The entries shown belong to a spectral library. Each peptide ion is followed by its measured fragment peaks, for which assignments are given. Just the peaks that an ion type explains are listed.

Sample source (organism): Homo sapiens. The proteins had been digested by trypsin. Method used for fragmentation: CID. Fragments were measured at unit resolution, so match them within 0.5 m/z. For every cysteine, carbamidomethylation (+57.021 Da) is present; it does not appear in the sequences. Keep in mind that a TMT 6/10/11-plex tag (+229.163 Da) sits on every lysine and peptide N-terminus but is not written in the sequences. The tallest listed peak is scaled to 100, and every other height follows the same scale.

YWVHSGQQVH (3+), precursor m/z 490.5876
156.04 26 y1
255.12 3 y2
387.69 8 y7-18^2+
396.86 19 y7^2+
408.32 45 b4^2+
451.82 24 b5^2+
484.69 99 precursor-18^3+
539.24 15 y9^2+
544.35 9 b7^2+
568.18 16 y5
569.38 3 y5 iso1
579.20 12 b2
580.36 2 b2 iso1
608.45 80 b8^2+
655.19 65 y6
656.30 13 y6 iso1
657.99 100 b9^2+
678.22 54 b3
679.28 12 b3 iso1
792.27 7 y7
Estimated probability: 99%